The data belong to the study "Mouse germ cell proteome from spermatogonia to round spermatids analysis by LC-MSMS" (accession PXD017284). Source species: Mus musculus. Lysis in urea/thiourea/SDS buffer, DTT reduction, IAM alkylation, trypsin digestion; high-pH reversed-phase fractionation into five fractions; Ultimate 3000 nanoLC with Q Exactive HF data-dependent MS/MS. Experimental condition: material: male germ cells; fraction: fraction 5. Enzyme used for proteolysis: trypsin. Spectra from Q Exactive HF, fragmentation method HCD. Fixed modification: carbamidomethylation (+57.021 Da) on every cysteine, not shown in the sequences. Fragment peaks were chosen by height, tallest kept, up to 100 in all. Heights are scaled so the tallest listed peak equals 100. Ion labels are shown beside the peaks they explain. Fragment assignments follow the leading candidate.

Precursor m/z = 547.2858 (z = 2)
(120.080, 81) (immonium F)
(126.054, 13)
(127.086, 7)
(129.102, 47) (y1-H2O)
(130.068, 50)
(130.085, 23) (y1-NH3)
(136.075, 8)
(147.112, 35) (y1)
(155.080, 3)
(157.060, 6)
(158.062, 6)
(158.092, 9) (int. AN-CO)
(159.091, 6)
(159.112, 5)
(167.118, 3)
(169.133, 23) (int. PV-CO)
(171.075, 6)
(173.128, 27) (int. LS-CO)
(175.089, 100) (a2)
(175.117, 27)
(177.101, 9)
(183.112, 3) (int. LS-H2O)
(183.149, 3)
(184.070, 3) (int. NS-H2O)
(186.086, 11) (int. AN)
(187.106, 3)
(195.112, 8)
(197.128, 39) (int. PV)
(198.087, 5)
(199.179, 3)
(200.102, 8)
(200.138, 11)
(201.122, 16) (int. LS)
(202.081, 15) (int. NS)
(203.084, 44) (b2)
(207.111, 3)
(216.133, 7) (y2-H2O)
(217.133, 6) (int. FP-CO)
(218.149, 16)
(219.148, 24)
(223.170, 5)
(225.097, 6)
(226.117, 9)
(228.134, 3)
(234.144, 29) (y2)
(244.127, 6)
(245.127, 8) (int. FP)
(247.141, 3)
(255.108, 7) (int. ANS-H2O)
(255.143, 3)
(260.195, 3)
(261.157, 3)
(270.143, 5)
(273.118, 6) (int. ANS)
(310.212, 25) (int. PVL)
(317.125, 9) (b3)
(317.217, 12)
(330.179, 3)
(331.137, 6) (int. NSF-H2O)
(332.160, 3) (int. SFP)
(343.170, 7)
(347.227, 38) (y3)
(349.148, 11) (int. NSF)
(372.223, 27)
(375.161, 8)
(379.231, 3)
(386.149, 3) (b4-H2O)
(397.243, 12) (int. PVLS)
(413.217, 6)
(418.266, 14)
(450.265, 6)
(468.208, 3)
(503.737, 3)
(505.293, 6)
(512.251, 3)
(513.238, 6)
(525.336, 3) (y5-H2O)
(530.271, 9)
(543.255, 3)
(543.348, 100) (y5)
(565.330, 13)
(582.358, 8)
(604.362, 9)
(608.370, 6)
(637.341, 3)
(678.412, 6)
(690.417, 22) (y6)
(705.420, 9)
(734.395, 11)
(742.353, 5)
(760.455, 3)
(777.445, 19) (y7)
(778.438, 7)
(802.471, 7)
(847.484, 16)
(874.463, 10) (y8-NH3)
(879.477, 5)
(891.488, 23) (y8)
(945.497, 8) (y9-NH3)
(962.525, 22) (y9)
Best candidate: MANSFPVLSK 99%
Molecular formula: C49H80N12O14S
Monoisotopic mass: 1092.5638 Da
Explained intensity: 63%
Protein match: Pre-mRNA-splicing factor CWC25 homolog (Cwc25, Q9DBF7)